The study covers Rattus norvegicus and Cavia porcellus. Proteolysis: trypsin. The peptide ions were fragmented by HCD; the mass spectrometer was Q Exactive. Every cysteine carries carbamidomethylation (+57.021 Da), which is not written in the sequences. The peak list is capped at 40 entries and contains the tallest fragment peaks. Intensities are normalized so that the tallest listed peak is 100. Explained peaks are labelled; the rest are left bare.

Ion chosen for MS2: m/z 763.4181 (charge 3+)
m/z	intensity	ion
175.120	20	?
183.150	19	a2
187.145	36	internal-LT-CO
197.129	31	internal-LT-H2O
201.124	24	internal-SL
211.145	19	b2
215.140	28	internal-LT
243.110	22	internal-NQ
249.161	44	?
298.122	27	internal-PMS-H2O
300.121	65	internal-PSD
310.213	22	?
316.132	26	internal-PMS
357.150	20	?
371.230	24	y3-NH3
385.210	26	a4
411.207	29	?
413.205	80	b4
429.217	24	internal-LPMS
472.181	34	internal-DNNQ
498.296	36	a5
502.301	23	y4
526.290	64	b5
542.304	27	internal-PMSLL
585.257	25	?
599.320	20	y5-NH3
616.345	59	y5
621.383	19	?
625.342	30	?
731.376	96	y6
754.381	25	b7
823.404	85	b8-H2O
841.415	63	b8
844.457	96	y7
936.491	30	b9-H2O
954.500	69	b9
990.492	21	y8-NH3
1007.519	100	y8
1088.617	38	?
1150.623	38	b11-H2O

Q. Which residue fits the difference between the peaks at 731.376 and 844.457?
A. The difference is 113.081, which corresponds to leucine or isoleucine (L/I), residue mass 113.084.

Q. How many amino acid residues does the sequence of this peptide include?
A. It contains 20 residues.

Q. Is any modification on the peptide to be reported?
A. Modifications to report: none.

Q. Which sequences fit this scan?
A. LPSDLPMSLLTLYLDNNQIK [98%]

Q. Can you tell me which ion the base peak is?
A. The peak at m/z 1007.519 is assigned to y8, which represents the last 8 residues (YLDNNQIK), charge 1+.

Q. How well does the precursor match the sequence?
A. Taking 763.4117 as the calculated m/z, the error equals +8.3 ppm.

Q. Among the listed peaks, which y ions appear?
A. y4, y5, y6, y7 and y8.

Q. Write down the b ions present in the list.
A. b2, b4, b5, b7, b8 and b9.